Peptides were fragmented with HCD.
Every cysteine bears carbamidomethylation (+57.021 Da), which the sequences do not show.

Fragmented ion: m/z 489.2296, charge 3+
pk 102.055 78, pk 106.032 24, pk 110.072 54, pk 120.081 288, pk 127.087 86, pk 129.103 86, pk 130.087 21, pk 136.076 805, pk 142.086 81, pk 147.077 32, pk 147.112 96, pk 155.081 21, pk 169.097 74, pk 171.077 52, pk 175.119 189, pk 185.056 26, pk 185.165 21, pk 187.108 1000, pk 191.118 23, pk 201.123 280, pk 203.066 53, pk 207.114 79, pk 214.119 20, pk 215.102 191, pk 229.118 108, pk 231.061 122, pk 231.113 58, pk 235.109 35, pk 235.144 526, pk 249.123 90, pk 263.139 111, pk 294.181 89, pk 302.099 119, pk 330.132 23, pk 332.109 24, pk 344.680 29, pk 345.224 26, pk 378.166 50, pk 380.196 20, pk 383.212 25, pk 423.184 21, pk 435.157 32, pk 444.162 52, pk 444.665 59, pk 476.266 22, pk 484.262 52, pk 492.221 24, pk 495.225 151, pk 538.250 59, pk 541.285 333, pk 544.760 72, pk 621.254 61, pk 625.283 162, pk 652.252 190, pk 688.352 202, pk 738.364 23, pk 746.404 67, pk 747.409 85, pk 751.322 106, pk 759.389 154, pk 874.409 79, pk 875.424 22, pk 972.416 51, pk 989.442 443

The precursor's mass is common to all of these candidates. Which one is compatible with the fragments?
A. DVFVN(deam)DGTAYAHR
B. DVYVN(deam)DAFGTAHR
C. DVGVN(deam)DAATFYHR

It is B, DVYVN(deam)DAFGTAHR. Totals of matched b and y ions: 3 for A, 14 for B and 2 for C.

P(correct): 99%
Annotation: 110.072 = H immonium, 120.081 = F immonium, 136.076 = Y immonium, 175.119 = y1, 187.108 = a2, 203.066 = N(deam)D-CO internal, 215.102 = b2, 231.061 = N(deam)D internal, 235.144 = VY-CO internal, 263.139 = VY internal, 302.099 = N(deam)DA internal, 330.132 = VN(deam)D internal, 344.680 = y6++, 378.166 = b3, 380.196 = y7++, 383.212 = y3, 484.262 = y4, 495.225 = y9++, 541.285 = y5, 544.760 = y10++, 688.352 = y6, 759.389 = y7, 874.409 = y8, 972.416 = y9-NH3, 989.442 = y9